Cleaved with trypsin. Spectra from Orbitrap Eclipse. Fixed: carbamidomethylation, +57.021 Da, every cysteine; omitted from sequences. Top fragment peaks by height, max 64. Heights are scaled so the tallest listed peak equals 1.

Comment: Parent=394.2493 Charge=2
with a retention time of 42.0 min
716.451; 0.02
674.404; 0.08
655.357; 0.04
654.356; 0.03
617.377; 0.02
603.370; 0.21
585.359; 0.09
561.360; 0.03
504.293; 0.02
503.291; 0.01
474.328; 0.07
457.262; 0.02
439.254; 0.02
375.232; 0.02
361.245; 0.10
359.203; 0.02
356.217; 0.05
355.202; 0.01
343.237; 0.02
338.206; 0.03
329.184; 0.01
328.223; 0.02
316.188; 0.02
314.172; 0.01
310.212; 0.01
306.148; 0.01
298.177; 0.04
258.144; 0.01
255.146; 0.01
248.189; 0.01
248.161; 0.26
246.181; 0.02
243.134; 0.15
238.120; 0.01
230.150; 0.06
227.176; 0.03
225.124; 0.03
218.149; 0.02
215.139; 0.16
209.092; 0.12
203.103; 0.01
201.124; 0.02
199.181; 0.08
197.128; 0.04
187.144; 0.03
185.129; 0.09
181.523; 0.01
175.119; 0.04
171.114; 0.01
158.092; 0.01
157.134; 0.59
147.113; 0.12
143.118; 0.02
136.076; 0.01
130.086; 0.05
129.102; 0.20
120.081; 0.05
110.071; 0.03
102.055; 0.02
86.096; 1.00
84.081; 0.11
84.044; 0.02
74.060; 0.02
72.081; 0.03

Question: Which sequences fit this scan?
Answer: AIELLTK
Certainty: 99%

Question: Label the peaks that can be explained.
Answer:
m/z 147.113: y1
m/z 248.161: y2
m/z 361.245: y3
m/z 474.328: y4
m/z 603.370: y5
m/z 716.451: y6
m/z 185.129: b2
m/z 314.172: b3
m/z 129.102: y1-H2O
m/z 130.086: y1-NH3
m/z 230.150: y2-H2O
m/z 343.237: y3-H2O
m/z 585.359: y5-H2O
m/z 157.134: a2
m/z 187.144: int(LT-CO)
m/z 197.128: int(LT-H2O)
m/z 199.181: int(LL-CO)
m/z 215.139: int(LT)
m/z 225.124: int(IE-H2O)
m/z 227.176: int(LL)
m/z 243.134: int(IE)
m/z 310.212: int(LLT-H2O)
m/z 328.223: int(LLT)
m/z 338.206: int(IEL-H2O)
m/z 356.217: int(IEL)
m/z 74.060: imm T
m/z 84.044: imm E-H2O
m/z 84.081: imm K-NH3
m/z 86.096: imm L/I
m/z 102.055: imm E

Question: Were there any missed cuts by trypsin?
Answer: Missed cleavages: none.